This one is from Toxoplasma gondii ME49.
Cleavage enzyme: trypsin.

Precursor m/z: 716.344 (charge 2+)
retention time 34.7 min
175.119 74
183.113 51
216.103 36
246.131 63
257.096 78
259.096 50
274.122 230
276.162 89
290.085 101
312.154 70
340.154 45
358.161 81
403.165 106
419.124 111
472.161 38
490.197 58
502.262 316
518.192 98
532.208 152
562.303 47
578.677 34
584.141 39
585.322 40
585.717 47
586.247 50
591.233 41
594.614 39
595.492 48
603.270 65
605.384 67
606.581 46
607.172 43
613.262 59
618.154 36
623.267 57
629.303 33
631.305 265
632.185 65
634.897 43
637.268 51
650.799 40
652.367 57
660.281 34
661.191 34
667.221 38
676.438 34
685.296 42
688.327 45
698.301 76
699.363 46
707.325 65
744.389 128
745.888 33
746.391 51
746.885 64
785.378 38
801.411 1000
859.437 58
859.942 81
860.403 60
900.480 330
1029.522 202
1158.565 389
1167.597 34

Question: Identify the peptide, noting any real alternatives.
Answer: LC[Carbamidomethyl]EEVGIEPETR
Certainty: 0.99

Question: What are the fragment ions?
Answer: y1+ (175.119); b2+ (274.122); EEV internal (358.161); b3+ (403.165); C[Carbamidomethyl]EE internal (419.124); y4+ (502.262); C[Carbamidomethyl]EEV internal (518.192); b4+ (532.208); b5-H2O+ (613.262); y5+ (631.305); y11-H2O++ (650.799); y6+ (744.389); y7+ (801.411); y8+ (900.480); y9+ (1029.522); y10+ (1158.565)

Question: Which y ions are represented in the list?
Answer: y1, y4, y5, y6, y7, y8, y9 and y10.

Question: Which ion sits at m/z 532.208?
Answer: m/z 532.208 is assigned as b4+, that is, the first 4 residues (LCEE), charge 1+.